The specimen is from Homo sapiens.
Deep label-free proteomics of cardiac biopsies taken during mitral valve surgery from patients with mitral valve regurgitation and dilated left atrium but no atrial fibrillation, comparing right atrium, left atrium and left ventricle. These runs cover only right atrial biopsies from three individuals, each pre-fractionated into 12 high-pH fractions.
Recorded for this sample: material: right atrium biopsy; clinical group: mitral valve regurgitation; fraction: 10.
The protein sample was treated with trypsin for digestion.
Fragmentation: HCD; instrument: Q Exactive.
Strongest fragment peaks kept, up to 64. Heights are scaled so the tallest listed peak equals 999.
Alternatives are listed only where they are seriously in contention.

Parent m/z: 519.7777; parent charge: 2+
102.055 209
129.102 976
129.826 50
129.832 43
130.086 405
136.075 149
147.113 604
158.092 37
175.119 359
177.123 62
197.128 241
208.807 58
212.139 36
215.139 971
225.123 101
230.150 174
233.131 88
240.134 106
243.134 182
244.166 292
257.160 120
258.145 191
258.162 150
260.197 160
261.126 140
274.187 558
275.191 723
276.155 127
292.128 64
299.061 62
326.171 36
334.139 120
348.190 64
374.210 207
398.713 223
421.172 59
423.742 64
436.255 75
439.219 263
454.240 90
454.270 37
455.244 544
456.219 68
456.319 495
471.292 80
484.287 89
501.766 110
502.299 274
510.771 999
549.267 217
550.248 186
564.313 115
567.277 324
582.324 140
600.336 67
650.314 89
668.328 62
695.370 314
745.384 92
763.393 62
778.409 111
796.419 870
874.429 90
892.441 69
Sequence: ELTKQYEK
Estimated probability: 99%
Elemental formula: C46H75N11O16
Theoretical neutral mass: 1037.5393 Da
Share of listed intensity explained: 61%
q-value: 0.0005
Taxon: Homo sapiens
Observed mass: 1037.541 Da
What each peak is:
ion	m/z
prec-H2O++	510.771
y1-H2O	129.102
a2	215.139
y6	796.419
y1	147.113
y1-NH3	130.086
y4	567.277
y5	695.370
y3	439.219
y6++	398.713
y4-H2O	549.267
a1	102.055
y2-H2O	258.145
y4-NH3	550.248
b2	243.134
int TK	230.150
imm Y	136.075
b5-H2O	582.324
y2	276.155
int KQ	257.160
y6-H2O	778.409
b2-H2O	225.123
b6-H2O	745.384
b7-H2O	874.429
int LTKQ	471.292
b7	892.441
b5	600.336
int QY	292.128
y5++	348.190
b6	763.393
int QYE	421.172
b4-H2O	454.270
int TK-H2O	212.139
b3-H2O	326.171